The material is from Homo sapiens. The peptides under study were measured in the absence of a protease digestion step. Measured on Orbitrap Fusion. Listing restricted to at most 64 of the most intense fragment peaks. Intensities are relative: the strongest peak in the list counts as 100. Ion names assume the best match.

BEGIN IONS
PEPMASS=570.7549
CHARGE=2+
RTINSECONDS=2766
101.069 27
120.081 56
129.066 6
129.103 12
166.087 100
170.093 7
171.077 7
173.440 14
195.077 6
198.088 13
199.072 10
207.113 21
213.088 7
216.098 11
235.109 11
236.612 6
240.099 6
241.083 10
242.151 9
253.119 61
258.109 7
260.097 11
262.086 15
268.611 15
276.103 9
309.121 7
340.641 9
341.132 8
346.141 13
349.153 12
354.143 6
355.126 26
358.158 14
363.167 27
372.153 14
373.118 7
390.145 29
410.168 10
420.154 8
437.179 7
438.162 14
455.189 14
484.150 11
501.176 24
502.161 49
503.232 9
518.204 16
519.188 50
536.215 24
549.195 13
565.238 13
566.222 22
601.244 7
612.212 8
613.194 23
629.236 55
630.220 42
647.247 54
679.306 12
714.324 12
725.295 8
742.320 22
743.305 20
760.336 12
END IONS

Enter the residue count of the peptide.
9 amino acid residues.

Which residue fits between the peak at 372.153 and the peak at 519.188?
The step is 147.035; methionine (M) with oxidation has residue mass 147.035 and matches it.

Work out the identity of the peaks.
y1 at 166.087, y2 at 253.119, b2 at 258.109, b3 at 372.153, b4 at 519.188, b5 at 647.247, b6 at 760.336, y2-H2O at 235.109, y3-H2O at 363.167, b2-H2O at 240.099, b2-NH3 at 241.083, b3-H2O at 354.143, b3-NH3 at 355.126, b4-CH4SO at 455.189, b4-H2O at 501.176, b4-NH3 at 502.161, b5-H2O at 629.236, b5-NH3 at 630.220, b6-H2O at 742.320, b6-NH3 at 743.305, a1 at 101.069, int QS-H2O at 198.088, int QS at 216.098, int QI at 242.151, int NM(+15.99) at 262.086, int M(+15.99)Q at 276.103, int NM(+15.99)Q at 390.145, int NM(+15.99)QI at 503.232, immonium F at 120.081

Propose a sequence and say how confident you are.
QENM(+15.99)QIQSF, probability 99%

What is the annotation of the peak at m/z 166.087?
m/z 166.087 is y1: the last residue (F), charge 1+.